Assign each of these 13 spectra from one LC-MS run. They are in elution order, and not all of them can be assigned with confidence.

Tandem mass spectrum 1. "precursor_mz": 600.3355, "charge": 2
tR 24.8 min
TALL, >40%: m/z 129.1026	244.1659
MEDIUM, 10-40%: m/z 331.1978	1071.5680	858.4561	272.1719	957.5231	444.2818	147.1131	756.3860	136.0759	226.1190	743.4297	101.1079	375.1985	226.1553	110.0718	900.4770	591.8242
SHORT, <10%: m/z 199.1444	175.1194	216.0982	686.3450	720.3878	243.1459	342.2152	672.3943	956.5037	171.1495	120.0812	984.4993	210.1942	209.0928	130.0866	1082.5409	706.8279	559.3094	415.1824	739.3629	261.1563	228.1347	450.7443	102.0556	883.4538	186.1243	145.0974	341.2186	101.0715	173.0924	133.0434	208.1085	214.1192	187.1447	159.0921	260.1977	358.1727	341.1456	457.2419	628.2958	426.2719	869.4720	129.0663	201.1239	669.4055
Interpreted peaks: a1+ 101.1079, y1-H2O+ 129.1026, y1-NH3+ 130.0866, y1+ 147.1131, int NV-CO 186.1243, int IS 201.1239, int NV 214.1192, b2-NH3+ 226.1190, y2-H2O+ 226.1553, b2+ 243.1459, y2+ 244.1659, y3+ 331.1978, b3+ 342.2152, int DALD 415.1824, y4-H2O+ 426.2719, y4+ 444.2818, b4+ 457.2419, y5+ 559.3094, parent-NH3++ 591.8242, y6+ 672.3943, b7-NH3+ 739.3629, y7+ 743.4297, b7+ 756.3860, y8+ 858.4561, b8+ 869.4720, b9+ 956.5037, y9+ 957.5231, y10+ 1071.5680
Sequence: KNVDALDISPK
Probability: 0.99
Monoisotopic mass: 1198.6558 Da | Precursor error: +0.6 ppm | Bonds covered: 10 of 10 | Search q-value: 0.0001 | Neutral mass: 1198.656 Da

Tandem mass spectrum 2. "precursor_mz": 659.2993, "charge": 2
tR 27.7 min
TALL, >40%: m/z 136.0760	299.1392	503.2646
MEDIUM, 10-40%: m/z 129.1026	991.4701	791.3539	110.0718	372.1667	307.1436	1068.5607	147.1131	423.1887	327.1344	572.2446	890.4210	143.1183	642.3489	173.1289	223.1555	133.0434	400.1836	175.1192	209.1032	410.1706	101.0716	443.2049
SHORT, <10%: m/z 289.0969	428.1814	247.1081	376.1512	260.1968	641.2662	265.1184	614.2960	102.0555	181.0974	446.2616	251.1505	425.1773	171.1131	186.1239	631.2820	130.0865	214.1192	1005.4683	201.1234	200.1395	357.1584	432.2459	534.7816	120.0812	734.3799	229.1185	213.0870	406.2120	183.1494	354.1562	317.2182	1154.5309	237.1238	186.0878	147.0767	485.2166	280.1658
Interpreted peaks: imm(Q) 101.0716, y1-H2O+ 129.1026, y1-NH3+ 130.0865, imm(C(cam)) 133.0434, imm(Y) 136.0760, y1+ 147.1131, int TV-CO 173.1289, int TV 201.1234, int YT-CO 237.1238, int YT-H2O 247.1081, int YT 265.1184, int C(cam)Q 289.0969, a2+ 299.1392, y2+ 307.1436, b2+ 327.1344, int PVC(cam) 357.1584, a3+ 400.1836, y3+ 406.2120, b3-H2O+ 410.1706, b3+ 428.1814, int VC(cam)QP 485.2166, y4+ 503.2646, y5-NH3+ 614.2960, y6+ 791.3539, y7+ 890.4210, y8+ 991.4701, y9+ 1154.5309
Sequence: YYTVC(cam)QPVC(cam)K
Probability: 0.99
Monoisotopic mass: 1316.5893 Da | Precursor error: -4.0 ppm | Bonds covered: 8 of 9 | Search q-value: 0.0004 | Neutral mass: 1316.584 Da

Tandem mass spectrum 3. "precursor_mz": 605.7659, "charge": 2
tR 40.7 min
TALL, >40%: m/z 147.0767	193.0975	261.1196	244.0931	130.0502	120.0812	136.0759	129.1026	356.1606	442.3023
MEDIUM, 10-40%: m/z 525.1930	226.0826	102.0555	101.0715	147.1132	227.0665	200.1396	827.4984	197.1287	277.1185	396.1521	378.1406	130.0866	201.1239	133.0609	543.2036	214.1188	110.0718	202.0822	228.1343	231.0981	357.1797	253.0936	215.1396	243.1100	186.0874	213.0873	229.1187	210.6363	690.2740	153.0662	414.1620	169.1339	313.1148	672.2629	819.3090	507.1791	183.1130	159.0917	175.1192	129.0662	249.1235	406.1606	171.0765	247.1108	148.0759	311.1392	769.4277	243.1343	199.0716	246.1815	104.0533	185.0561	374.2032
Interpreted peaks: imm(Q) 101.0715, a1+ 102.0555, imm(F) 120.0812, y1-H2O+ 129.0662, y1-NH3+ 130.0502, y1+ 147.0767, int GGS 202.0822, b3-H2O+ 226.0826, y2-H2O+ 243.1100, b3+ 244.0931, y2+ 261.1196, b4-H2O+ 313.1148, y3-NH3+ 357.1797, y3+ 374.2032, int EFE 406.1606, b5-H2O+ 414.1620, b6-H2O+ 543.2036, b7-H2O+ 690.2740, b8-H2O+ 819.3090
Sequence: EGGSTEFEINQ
Probability: 0.75
Could also be: none of these (confidence 0.25)
Neutral mass: 1209.517 Da

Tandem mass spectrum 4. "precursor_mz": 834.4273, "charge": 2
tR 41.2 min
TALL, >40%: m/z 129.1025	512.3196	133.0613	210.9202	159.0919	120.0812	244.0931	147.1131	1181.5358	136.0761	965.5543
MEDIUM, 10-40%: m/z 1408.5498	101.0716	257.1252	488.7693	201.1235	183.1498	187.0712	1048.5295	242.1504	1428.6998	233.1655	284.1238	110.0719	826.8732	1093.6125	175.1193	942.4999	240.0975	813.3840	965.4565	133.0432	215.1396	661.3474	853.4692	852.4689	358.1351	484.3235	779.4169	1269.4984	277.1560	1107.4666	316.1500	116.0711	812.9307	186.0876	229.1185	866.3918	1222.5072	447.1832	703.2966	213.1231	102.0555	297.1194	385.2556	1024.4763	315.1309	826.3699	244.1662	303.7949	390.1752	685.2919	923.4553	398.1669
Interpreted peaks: imm(Q) 101.0716, imm(E) 102.0555, y1+ 133.0613, imm(W) 159.0919, y2-H2O+ 244.0931, int QGE-H2O 297.1194, int QGE 315.1309, y4+ 447.1832, a5+ 484.3235, b5+ 512.3196, y6-H2O+ 685.2919, y6+ 703.2966, b8+ 852.4689, b8+ isotope 853.4692, b9+ 965.5543, b10+ 1093.6125
Sequence: KANVVGPWIQQQGEN
Probability: 0.85
Could also be: none of these (confidence 0.15)
Monoisotopic mass: 1666.8427 Da | Precursor error: -1.6 ppm | Bonds covered: 6 of 14 | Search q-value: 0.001 | Neutral mass: 1666.840 Da

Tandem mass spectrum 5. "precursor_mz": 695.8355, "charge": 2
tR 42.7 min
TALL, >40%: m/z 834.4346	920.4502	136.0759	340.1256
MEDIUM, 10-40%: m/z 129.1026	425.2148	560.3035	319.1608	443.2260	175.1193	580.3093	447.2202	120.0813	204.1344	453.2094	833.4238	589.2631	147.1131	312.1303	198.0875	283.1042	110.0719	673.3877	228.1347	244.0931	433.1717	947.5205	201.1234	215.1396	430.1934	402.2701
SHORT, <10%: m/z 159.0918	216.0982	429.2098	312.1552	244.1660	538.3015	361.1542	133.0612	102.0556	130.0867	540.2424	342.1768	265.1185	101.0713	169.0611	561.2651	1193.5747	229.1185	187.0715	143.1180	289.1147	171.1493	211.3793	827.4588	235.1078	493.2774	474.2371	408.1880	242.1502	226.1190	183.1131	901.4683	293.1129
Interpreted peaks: imm(Q) 101.0713, a1+ 102.0556, y1-H2O+ 129.1026, y1-NH3+ 130.0867, y1+ 147.1131, b2-H2O+ 169.0611, b2+ 187.0715, y2+ 204.1344, a3+ 216.0982, int GGI 228.1347, b3+ 244.0931, b4-H2O+ 283.1042, y3+ 319.1608, b5-H2O+ 340.1256, int SC(pam)V 361.1542, y4-H2O+ 429.2098, y4-NH3+ 430.1934, y4+ 447.2202, b6-H2O+ 453.2094, int ISC(pam)V 474.2371, b7-H2O+ 540.2424, y5+ 560.3035, y7+ 833.4238, y8+ 920.4502
Sequence: EGGGGISC(pam)VLQDGK
Probability: 0.75
Could also be: none of these (confidence 0.25)
Neutral mass: 1389.656 Da

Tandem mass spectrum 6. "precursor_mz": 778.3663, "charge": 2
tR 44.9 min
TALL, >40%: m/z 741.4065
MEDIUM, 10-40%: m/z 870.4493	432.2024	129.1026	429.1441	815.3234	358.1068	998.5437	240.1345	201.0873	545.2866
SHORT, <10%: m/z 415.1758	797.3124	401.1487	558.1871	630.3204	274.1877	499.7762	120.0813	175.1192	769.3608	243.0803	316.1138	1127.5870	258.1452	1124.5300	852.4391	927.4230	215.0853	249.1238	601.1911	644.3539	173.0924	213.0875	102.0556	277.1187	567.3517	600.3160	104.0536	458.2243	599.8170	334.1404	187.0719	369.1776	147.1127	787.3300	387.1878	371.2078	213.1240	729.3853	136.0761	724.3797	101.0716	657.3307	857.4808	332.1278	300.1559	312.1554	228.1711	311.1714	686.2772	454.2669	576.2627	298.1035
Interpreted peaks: imm(E) 102.0556, int AE-CO 173.0924, y1+ 175.1192, int DA 187.0719, int AE 201.0873, a2+ 215.0853, int EK-H2O 240.1345, b2+ 243.0803, int EK 258.1452, int DAE-H2O 298.1035, int DAE 316.1138, b3+ 358.1068, int EKE-H2O 369.1776, y6++ 371.2078, int EKE 387.1878, a4+ 401.1487, y3-NH3+ 415.1758, b4+ 429.1441, y3+ 432.2024, int KEPV 454.2669, int AEKE 458.2243, y8++ 499.7762, y4+ 545.2866, b5+ 558.1871, y10++ 599.8170, y10++ isotope 600.3160, y5+ 644.3539, y11++ 657.3307, b6+ 686.2772, y6-NH3+ 724.3797, y6+ 741.4065, parent-H2O++ 769.3608, a7+ 787.3300, b7-H2O+ 797.3124, b7+ 815.3234, y7-H2O+ 852.4391, y7+ 870.4493, y8+ 998.5437, b10+ 1124.5300, y9+ 1127.5870
Sequence: C(pyrocam)VDAEKEPVLPC(cam)R
Probability: 0.75
Could also be: none of these (confidence 0.25)
Neutral mass: 1554.718 Da

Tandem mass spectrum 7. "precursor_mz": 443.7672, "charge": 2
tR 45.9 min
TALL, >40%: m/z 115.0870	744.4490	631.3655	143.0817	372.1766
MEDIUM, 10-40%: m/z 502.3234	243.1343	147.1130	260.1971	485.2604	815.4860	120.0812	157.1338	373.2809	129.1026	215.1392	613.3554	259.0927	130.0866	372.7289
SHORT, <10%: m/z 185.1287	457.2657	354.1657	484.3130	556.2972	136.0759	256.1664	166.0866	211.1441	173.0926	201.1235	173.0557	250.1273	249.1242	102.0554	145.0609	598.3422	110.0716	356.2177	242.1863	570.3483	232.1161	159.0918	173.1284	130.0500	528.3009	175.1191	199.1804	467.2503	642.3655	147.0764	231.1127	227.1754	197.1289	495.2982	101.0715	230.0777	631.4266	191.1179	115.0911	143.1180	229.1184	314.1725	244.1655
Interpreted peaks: imm(E) 102.0554, a2+ 115.0870, y1-H2O+ 129.1026, y1-NH3+ 130.0866, b2+ 143.0817, y1+ 147.1130, int AL-CO 157.1338, int AL 185.1287, int LL-CO 199.1804, int LE-CO 215.1392, int LL 227.1754, y2-H2O+ 242.1863, int LE 243.1343, b3+ 256.1664, int EE 259.0927, y2+ 260.1971, int ALE 314.1725, int LEE-H2O 354.1657, int ELL 356.2177, int LEE 372.1766, y6++ 372.7289, y3+ 373.2809, y4-H2O+ 484.3130, int LEEL 485.2604, y4+ 502.3234, y5-H2O+ 613.3554, y5+ 631.3655, y6+ 744.4490, y7+ 815.4860
Sequence: AALEELLK
Probability: 0.99
Monoisotopic mass: 885.5171 Da | Precursor error: +3.1 ppm | Bonds covered: 7 of 7 | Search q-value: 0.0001 | Neutral mass: 885.520 Da

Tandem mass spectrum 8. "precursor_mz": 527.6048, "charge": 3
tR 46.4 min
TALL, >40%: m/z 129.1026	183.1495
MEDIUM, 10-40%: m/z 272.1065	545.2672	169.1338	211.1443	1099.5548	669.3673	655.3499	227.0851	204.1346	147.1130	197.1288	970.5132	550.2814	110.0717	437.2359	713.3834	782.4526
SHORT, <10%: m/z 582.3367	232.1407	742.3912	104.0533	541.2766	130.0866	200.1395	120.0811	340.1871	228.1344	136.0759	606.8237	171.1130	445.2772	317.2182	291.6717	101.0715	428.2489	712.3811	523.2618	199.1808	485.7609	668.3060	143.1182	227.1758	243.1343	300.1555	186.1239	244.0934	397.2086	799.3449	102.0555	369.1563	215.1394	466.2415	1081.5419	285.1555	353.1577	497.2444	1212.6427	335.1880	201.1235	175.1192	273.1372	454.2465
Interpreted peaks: imm(Q) 101.0715, imm(E) 102.0555, imm(M) 104.0533, imm(H) 110.0717, y1-H2O+ 129.1026, y1-NH3+ 130.0866, y1+ 147.1130, y2-H2O+ 186.1239, y2+ 204.1346, b2+ 272.1065, y5++ 291.6717, int IEG 300.1555, y3+ 317.2182, y6++ 335.1880, int PIE 340.1871, int SHQ 353.1577, b3+ 369.1563, int PIEG 397.2086, y4-NH3+ 428.2489, y12+++ 437.2359, y4+ 445.2772, int LSHQ 466.2415, y9++ 485.7609, y10-H2O++ 541.2766, y10++ 550.2814, y5+ 582.3367, y11++ 606.8237, y12++ 655.3499, b6+ 668.3060, y6+ 669.3673, y7+ 782.4526, b7+ 799.3449, y9+ 970.5132, y10-H2O+ 1081.5419, y10+ 1099.5548, y11+ 1212.6427
Sequence: C(pyrocam)KPIEGMLSHQLGK
Probability: 0.75
Could also be: none of these (confidence 0.25)
Neutral mass: 1579.793 Da

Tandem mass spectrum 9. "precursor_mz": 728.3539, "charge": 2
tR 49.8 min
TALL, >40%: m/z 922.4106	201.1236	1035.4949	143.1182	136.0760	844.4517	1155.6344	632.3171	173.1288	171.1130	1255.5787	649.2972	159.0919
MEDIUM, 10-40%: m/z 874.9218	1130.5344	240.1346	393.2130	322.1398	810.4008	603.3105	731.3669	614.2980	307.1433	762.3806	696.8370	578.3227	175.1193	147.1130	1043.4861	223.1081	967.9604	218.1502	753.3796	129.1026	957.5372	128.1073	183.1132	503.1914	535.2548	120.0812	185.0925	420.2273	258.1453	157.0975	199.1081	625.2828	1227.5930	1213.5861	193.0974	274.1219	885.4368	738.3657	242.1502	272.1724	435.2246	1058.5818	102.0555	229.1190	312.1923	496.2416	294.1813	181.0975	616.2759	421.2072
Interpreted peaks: imm(E) 102.0555, imm(F) 120.0812, y1-H2O+ 129.1026, imm(Y) 136.0760, y1+ 147.1130, a2+ 201.1236, y2+ 218.1502, b2+ 229.1190, y4+ 496.2416, int PSGTFI 603.3105, y11++ 614.2980, y5+ 625.2828, y6+ 738.3657, y7+ 885.4368, y10+ 1130.5344, y11+ 1227.5930
Sequence: LDPSGTFIEYDAK
Probability: 0.99
Monoisotopic mass: 1454.6929 Da | Precursor error: +0.2 ppm | Bonds covered: 8 of 12 | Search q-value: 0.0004 | Neutral mass: 1454.693 Da

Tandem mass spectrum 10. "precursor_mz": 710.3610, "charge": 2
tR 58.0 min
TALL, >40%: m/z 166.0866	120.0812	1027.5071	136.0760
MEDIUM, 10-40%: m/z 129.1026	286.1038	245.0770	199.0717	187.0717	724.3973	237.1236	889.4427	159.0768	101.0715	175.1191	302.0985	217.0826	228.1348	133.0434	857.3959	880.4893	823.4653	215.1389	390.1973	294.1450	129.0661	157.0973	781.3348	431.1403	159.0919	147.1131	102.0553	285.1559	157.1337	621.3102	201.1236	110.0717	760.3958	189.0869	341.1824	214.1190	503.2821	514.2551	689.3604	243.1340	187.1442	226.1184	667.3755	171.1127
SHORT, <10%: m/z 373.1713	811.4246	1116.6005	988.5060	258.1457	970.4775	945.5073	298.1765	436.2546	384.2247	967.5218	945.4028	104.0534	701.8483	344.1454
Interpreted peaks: imm(F) 120.0812, y1+ 166.0866, a2+ 189.0869, b2-H2O+ 199.0717, int GVG 214.1190, b2+ 217.0826, int VGA 228.1348, y2+ 237.1236, int NLG 285.1559, b3-H2O+ 286.1038, y3+ 294.1450, int PDK 341.1824, int VNLG 384.2247, b10++ 514.2551, int PDKVNL 667.3755, parent-NH3++ 701.8483, b8+ 857.3959, b9+ 970.4775, b10+ 1027.5071, y11+ 1116.6005
Sequence: DTSPDKVNLGVGAF
Probability: 0.99
Monoisotopic mass: 1418.7042 Da | Precursor error: +2.3 ppm | Bonds covered: 8 of 13 | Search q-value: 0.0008 | Neutral mass: 1418.707 Da

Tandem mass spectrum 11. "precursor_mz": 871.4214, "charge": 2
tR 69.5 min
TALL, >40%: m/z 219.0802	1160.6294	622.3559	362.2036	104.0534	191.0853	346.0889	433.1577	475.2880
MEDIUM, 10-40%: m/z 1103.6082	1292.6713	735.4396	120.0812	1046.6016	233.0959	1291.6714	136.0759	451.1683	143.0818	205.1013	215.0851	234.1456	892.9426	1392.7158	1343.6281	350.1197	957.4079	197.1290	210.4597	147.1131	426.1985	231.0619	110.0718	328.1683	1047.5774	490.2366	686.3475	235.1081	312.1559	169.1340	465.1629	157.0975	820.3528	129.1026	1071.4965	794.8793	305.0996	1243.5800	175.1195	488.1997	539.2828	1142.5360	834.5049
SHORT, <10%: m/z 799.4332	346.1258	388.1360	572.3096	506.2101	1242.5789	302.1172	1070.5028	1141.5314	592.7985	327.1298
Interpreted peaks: -
Sequence: no reliable match
Neutral mass: 1740.828 Da

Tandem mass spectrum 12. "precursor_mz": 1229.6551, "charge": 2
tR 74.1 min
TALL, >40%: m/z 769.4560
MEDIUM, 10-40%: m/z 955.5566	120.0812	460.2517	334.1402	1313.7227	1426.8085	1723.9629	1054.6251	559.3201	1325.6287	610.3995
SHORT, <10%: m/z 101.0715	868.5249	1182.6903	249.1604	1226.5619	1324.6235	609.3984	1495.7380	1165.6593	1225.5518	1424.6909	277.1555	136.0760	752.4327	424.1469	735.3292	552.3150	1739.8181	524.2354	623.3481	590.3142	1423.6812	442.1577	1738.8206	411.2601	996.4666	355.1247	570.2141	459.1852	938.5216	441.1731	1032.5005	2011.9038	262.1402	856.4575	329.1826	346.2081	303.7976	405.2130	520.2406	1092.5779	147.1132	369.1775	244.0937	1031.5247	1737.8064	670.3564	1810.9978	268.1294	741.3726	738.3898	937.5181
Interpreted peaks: imm(Q) 101.0715, imm(Y) 136.0760, y1+ 147.1132, int QN(deam) 244.0937, a2+ 249.1604, b2+ 277.1555, y3-NH3+ 329.1826, y3+ 346.2081, b3+ 405.2130, int PTVL 411.2601, y4+ 460.2517, b4+ 520.2406, int PIVNQ 552.3150, y5+ 559.3201, int PIVNQA 623.3481, int PTVLMQ 670.3564, b7+ 735.3292, y7-NH3+ 752.4327, y7+ 769.4560, y8+ 868.5249, y9-NH3+ 938.5216, y9+ 955.5566, b10+ 1032.5005, y10+ 1054.6251, y11-NH3+ 1165.6593, y11+ 1182.6903, y12+ 1313.7227, y13+ 1426.8085, y16+ 1723.9629, y17+ 1810.9978
Sequence: LYQN(deam)GASPTVLMQVSVPIVNQAK
Probability: 0.98
Monoisotopic mass: 2457.2937 Da | Precursor error: +0.8 ppm | Bonds covered: 16 of 22 | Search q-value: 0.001 | Neutral mass: 2457.296 Da

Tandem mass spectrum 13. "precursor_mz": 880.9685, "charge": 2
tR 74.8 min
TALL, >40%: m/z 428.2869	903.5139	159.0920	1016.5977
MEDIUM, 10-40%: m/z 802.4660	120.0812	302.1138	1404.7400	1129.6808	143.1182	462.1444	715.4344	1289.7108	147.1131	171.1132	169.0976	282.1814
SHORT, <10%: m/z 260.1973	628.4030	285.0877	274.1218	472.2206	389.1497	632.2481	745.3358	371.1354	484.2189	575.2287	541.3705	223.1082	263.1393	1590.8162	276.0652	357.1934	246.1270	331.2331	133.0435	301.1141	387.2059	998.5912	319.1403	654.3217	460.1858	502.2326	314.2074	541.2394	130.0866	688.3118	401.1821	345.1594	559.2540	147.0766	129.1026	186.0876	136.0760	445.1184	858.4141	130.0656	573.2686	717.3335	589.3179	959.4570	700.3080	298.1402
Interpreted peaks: y1-H2O+ 129.1026, y1-NH3+ 130.0866, imm(C(cam)) 133.0435, a2+ 143.1182, y1+ 147.1131, imm(W) 159.0920, int PA 169.0976, b2+ 171.1132, int C(cam)L-CO 246.1270, y2+ 260.1973, int C(cam)L 274.1218, int DC(cam) 276.0652, int LPA 282.1814, int WD 302.1138, y3-NH3+ 314.2074, y3+ 331.2331, b3+ 357.1934, int C(cam)LL 387.2059, int DC(cam)L 389.1497, int VWD 401.1821, y4+ 428.2869, int WDC(cam) 462.1444, b4+ 472.2206, int DC(cam)LL 502.2326, y5+ 541.3705, int WDC(cam)L 575.2287, y6+ 628.4030, b5+ 632.2481, y7+ 715.4344, a6+ 717.3335, b6+ 745.3358, y8+ 802.4660, b7+ 858.4141, y9+ 903.5139, b8+ 959.4570, y10-H2O+ 998.5912, y10+ 1016.5977, y11+ 1129.6808, y12+ 1289.7108, y13+ 1404.7400, y14+ 1590.8162
Sequence: AVWDC(cam)LLTSSSLPAIK
Probability: 0.99
Monoisotopic mass: 1759.9179 Da | Precursor error: +2.6 ppm | Bonds covered: 14 of 15 | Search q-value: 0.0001 | Neutral mass: 1759.922 Da

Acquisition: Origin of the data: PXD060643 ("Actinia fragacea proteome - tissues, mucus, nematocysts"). The biological material was derived from Actinia fragacea. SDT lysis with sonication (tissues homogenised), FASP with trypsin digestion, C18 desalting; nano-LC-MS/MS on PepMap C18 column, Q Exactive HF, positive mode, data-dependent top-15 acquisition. Sample details: extract: SDT buffer protein extract, trypsin digest. Digestion protease: trypsin. Fragmentation by HCD; spectra measured on Q Exactive HF.